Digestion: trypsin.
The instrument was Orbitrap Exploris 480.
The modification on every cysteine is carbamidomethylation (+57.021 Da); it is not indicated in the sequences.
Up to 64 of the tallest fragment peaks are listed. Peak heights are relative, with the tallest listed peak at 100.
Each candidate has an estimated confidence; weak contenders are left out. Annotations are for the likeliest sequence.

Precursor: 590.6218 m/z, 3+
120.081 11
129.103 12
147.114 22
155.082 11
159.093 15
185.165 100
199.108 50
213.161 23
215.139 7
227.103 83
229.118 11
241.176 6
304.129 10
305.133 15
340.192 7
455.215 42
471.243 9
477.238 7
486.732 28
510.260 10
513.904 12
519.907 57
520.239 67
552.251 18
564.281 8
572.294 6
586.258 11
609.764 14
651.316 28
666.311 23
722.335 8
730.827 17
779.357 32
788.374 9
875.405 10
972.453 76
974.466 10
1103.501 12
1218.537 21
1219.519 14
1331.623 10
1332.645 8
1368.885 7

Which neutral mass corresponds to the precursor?
1768.844 Da, from (m/z − 1.00728) × 3.

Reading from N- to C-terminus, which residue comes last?
K, that is, lysine.

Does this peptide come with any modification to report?
Negative.

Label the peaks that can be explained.
147.114 = y1; 564.281 = y5; 651.316 = y6; 788.374 = y7; 875.405 = y8; 972.453 = y9; 486.732 = y9++; 1103.501 = y10; 552.251 = y10++; 1218.537 = y11; 609.764 = y11++; 1331.623 = y12; 666.311 = y12++; 730.827 = y13++; 779.357 = y14++; 519.907 = y14+++; 213.161 = b2; 129.103 = y1-H2O; 185.165 = a2; 199.108 = int. PE-CO; 227.103 = int. PE; 229.118 = int. ID; 455.215 = int. PEID; 586.258 = int. PEIDM; 159.093 = immonium W; 520.239 = y14+++ isotope

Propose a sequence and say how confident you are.
VIPEIDMPSHSSSGWK - near certain